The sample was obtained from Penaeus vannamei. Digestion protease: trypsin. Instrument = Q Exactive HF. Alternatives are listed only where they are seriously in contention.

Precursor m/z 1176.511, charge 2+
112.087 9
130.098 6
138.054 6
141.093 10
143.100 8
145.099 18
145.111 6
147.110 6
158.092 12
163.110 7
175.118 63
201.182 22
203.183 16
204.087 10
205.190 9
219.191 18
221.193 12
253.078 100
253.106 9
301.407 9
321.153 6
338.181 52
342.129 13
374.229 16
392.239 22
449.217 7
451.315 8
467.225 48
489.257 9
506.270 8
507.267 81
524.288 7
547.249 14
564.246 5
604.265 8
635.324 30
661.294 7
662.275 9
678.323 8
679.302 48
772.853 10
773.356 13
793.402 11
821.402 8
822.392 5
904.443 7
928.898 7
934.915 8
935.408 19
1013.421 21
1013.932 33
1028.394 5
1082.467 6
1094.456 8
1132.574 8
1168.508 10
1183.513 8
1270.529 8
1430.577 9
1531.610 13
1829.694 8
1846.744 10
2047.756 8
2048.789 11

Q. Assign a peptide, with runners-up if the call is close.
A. (+304.21)-SDQWTC(+57.02)SSGSC(+57.02)IPN(+0.98)EYR (0.99)

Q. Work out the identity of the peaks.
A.
| m/z | ion |
|---|---|
| 112.087 | imm R-NH3 |
| 158.092 | y1-NH3 |
| 175.118 | y1 |
| 321.153 | y2-NH3 |
| 338.181 | y2 |
| 342.129 | int. PN(+0.98)E |
| 392.239 | b1 |
| 449.217 | y3-H2O |
| 467.225 | y3 |
| 489.257 | b2-H2O |
| 507.267 | b2 |
| 564.246 | y4-H2O |
| 635.324 | b3 |
| 661.294 | y5-H2O |
| 662.275 | y5-NH3 |
| 679.302 | y5 |
| 821.402 | b4 |
| 904.443 | b5-H2O |
| 935.408 | y7-NH3 |
| 1082.467 | b6 |
| 1183.513 | y10 |
| 1270.529 | y11 |
| 1430.577 | y12 |
| 1531.610 | y13 |

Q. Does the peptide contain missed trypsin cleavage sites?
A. There are none.